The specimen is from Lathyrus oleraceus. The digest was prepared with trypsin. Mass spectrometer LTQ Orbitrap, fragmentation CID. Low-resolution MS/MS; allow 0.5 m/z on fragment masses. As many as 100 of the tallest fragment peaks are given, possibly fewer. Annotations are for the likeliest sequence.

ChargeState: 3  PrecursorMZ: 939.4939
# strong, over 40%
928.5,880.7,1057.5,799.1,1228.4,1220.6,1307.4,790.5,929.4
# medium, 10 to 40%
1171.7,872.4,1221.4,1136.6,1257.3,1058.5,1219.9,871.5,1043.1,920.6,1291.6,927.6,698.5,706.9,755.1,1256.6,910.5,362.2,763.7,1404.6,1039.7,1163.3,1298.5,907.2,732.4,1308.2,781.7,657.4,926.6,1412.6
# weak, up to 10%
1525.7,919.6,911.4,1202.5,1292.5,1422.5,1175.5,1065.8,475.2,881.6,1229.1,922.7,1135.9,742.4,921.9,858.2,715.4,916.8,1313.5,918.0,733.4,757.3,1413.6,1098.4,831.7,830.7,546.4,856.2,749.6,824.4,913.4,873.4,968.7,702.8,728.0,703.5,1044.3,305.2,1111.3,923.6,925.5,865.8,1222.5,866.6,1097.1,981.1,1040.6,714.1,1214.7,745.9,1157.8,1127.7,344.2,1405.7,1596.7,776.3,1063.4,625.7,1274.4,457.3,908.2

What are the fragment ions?
y3 +TGK (305.2), y4 +G (362.2), y5 +I (475.2), y6 +A (546.4), y7 +W (732.4), y9 +PV (928.5), y10 +E (1057.5), y11 +Y (1220.6), y12 +A (1291.6), y13 +L (1404.6), y13²⁺ (702.8), b12 (1313.5), b13 +V (1412.6), b13²⁺ (706.9), b14 +L (1525.7), b14²⁺ (763.7), b15 +A (1596.7), b15²⁺ (799.1), b16²⁺ +Y (880.7), b19²⁺ +EPV (1043.1), b20²⁺ +W (1135.9), b21²⁺ +A (1171.7), b22²⁺ +I (1228.4), b23²⁺ +G (1256.6), b24²⁺ +T (1307.4), y4-H2O (344.2), y7-NH3 (715.4), y9-H2O (910.5), b16-H2O²⁺ (871.5), b12²⁺ or a7 (657.4), y7 M+1 (733.4), y9-H2O M+1 (911.4), y9 M+1 (929.4), y10 M+1 (1058.5), y11 M+1 (1221.4), y12 M+1 (1292.5), y13 M+1 (1405.7), b13 M+1 (1413.6)

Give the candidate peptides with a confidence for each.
{"AIADKVSNWDNVVLAYEPVWAIGTGK": "99%"}

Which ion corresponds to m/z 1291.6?
m/z 1291.6 is y12: the last 12 residues (AYEPVWAIGTGK), charge 1+.

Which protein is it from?
Triose-phosphate isomerase (KIW84_057850, A0A9D5ANH2, Pisum sativum), residues 150 to 175.

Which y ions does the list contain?
y3, y4, y5, y6, y7, y9, y10, y11, y12 and y13.